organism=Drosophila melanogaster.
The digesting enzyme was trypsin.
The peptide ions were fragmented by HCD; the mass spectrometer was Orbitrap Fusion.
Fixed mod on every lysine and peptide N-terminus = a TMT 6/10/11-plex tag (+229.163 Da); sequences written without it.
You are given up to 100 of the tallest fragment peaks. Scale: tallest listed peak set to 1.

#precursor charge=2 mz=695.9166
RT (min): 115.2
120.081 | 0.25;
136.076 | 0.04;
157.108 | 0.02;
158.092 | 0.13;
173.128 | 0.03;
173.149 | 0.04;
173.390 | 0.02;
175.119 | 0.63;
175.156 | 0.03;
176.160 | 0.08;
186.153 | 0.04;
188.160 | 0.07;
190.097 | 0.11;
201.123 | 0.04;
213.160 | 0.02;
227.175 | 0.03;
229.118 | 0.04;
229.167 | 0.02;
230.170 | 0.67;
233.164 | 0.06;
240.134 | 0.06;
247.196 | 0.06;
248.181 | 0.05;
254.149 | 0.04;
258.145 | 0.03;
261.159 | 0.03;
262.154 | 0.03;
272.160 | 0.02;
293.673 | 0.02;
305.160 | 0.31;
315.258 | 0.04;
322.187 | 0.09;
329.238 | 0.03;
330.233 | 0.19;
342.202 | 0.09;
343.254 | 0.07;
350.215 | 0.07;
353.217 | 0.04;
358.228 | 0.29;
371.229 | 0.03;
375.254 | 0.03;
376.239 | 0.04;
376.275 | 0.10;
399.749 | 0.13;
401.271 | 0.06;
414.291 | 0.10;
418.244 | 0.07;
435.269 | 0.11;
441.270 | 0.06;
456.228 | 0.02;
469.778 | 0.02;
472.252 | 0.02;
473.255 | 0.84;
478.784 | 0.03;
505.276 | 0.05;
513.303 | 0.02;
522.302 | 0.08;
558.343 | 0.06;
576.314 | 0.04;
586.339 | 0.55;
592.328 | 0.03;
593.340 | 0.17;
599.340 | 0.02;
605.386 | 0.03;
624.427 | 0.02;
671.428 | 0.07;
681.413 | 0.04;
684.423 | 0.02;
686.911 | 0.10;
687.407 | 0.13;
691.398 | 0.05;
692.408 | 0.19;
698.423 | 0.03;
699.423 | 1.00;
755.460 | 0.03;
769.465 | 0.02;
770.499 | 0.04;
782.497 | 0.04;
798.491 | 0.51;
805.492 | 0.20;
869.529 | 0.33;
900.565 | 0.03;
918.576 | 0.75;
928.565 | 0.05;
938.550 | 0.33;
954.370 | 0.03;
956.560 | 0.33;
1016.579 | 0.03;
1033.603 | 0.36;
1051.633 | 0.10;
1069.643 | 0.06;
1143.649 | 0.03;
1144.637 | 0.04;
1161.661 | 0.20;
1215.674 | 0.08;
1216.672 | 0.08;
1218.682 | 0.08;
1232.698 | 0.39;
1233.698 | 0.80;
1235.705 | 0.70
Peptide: QDLLVASLFR
Confidence: 99%
Other contenders: -
Modified residues: only the fixed ones | Chemical formula: C61[13C]4H108N15[15N]O17 | Error: +0.3 ppm | Cleavages seen: 9 of 9 | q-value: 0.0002 | Residues the ladder does not order: none
Labelled peaks: 175.12 [y1] | 322.19 [y2] | 435.27 [y3] | 522.30 [y4] | 593.34 [y5] | 692.41 [y6] | 805.49 [y7] | 918.58 [y8] | 1033.60 [y9] | 358.23 [b1] | 473.26 [b2] | 586.34 [b3] | 699.42 [b4] | 798.49 [b5] | 869.53 [b6] | 956.56 [b7] | 1069.64 [b8] | 157.11 [y1-H2O] | 158.09 [y1-NH3] | 305.16 [y2-NH3] | 418.24 [y3-NH3] | 505.28 [y4-NH3] | 576.31 [y5-NH3] | 900.57 [y8-H2O] | 1016.58 [y9-NH3] | 456.23 [b2-NH3] | 681.41 [b4-H2O] | 938.55 [b7-H2O] | 1051.63 [b8-H2O] | 330.23 [a1] | 558.34 [a3] | 671.43 [a4] | 770.50 [a5] | 928.57 [a7] | 686.91 [prec-H2O^2+] | 687.41 [prec-NH3^2+] | 173.13 [int(SL-CO)] | 201.12 [int(SL)] | 213.16 [int(LV)] | 227.18 [int(LL)] | 229.12 [int(DL)] | 233.16 [int(LF-CO)] | 240.13 [int(VAS-H2O)] | 254.15 [int(ASL-H2O)] | 258.15 [int(VAS)] | 261.16 [int(LF)] | 272.16 [int(ASL)] | 342.20 [int(DLL)] | 371.23 [int(LVAS)] | 441.27 [int(DLLV)] | 120.08 [imm(F)] | 230.17 [whole tag]